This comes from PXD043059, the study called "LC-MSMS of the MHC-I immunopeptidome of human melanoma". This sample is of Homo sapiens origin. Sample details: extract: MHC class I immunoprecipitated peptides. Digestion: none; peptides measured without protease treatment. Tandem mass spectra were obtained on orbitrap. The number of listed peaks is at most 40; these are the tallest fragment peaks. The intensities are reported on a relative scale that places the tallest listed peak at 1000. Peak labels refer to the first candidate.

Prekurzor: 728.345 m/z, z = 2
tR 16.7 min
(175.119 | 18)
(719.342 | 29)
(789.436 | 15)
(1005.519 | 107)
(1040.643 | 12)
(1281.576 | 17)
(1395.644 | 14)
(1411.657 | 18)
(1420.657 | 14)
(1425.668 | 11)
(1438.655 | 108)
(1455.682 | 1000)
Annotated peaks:
* 175.119 = y1 +R
* 789.436 = y6
* 1005.519 = y8 +SE
* 1281.576 = b11
* 719.342 = precursor-H2O++
* 1455.682 = precursor
Leading candidate: STFDSEKNESRR
Estimated confidence: 0.90
Mods: none
Formula: C58H94N20O24
Explained intensity: 87%
Protein's organism: Homo sapiens
Stretches of unproven order: S1-D4, S5-E6, K7-R11